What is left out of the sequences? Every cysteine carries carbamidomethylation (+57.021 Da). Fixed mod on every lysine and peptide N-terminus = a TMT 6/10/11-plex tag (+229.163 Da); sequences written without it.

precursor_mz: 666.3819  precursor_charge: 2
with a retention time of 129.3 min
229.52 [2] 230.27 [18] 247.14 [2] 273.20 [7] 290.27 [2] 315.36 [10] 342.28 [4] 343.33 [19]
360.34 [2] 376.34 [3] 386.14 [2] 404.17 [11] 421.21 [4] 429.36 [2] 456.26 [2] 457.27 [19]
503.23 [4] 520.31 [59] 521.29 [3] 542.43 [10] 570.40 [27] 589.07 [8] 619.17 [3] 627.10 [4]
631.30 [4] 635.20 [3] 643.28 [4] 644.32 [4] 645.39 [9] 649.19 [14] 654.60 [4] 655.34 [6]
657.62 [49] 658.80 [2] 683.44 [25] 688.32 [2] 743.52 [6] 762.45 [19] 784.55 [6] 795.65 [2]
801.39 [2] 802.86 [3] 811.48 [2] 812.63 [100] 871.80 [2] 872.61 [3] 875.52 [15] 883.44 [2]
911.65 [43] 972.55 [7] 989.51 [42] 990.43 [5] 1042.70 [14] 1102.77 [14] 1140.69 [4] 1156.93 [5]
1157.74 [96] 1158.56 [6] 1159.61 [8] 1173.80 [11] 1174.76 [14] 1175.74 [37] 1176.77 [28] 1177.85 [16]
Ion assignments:
* 273.20 = y2-NH3
* 290.27 = y2
* 315.36 = a1
* 343.33 = b1
* 404.17 = y3-NH3
* 421.21 = y3
* 429.36 = a2
* 457.27 = b2
* 503.23 = y4-NH3
* 520.31 = y4
* 521.29 = y4 isotope
* 542.43 = a3
* 570.40 = b3
* 631.30 = y5-H2O
* 657.62 = precursor-H2O++
* 683.44 = b4
* 762.45 = y6
* 784.55 = a5
* 795.65 = b5-NH3
* 812.63 = b5
* 875.52 = y7
* 911.65 = b6
* 972.55 = y8-NH3
* 989.51 = y8
* 990.43 = y8 isotope
* 1042.70 = b7
* 1140.69 = b8-NH3
* 1157.74 = b8
* 1158.56 = b8 isotope
Leading candidate: LNLLEVMDR
Assignment confidence: 0.99
Modifications: only the fixed ones
Calculated monoisotopic mass: 1330.7482 Da
Explained intensity: 71%
Bond coverage: 8 of 8
Neutral mass: 1330.749 Da
Order taken from the database: none

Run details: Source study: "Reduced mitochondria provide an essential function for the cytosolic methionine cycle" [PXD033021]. The sample derives from Paratrimastix pyriformis. The study maps the subcellular proteome of the free-living anaerobic flagellate Paratrimastix pyriformis, which has reduced mitochondria, using LOPIT. Differential centrifugation fractions were TMT-labelled, pooled into one multiplex and split into high-pH reversed-phase fractions, to assign proteins to organelles including those of one-carbon folate metabolism. Digestion of the proteins employed trypsin. Instrument: Orbitrap Fusion, CID. Fragment tolerance: 0.5 m/z.